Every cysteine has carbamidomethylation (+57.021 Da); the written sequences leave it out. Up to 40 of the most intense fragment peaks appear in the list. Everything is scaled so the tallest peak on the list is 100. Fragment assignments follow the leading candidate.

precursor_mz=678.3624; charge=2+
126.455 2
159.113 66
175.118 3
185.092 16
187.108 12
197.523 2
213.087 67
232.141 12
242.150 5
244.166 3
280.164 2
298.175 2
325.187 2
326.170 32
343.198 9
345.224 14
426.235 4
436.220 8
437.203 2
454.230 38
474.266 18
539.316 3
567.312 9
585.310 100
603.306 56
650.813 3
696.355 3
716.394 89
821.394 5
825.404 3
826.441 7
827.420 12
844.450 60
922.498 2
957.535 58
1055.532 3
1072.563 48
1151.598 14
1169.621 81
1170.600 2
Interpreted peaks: 585.310: y(10)++ | 716.394: y(6)+ | 1169.621: y(10)+ | 213.087: internal PD | 159.113: a(2)+ | 844.450: y(7)+ | 957.535: y(8)+ | 603.306: y(5)+ | 1072.563: y(9)+ | 454.230: internal PDLQ | 326.170: internal PDL | 474.266: y(4)+ | 185.092: internal PD-CO | 345.224: y(3)+ | 1151.598: y(10)-H2O+ | 187.108: b(2)+ | 827.420: y(7)-NH3+ | 232.141: y(2)+ | 567.312: internal PDLQI | 826.441: y(7)-H2O+ | 242.150: internal LQ | 1055.532: y(9)-NH3+ | 696.355: internal PDLQIE | 175.118: y(1)+
Proposed peptide: SVPDLQIEELGR
Chance of being right: 0.99
Chemical formula: C58H98N16O21; Monoisotopic mass: 1354.7092 Da; Precursor mass error: +0.7 ppm; Bond coverage: 10 of 11; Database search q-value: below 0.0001; Species: Sordaria macrospora; Observed mass: 1354.710 Da

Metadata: Taxonomy: Sordaria macrospora. The sample: strain: R19027 (wild type); genotype: wild type; genome: PRJNA391581; material: mycelium; time: 7 days; medium: BMM liquid medium; method: trypsin digestion, pH 8. Protein digestion was performed with trypsin.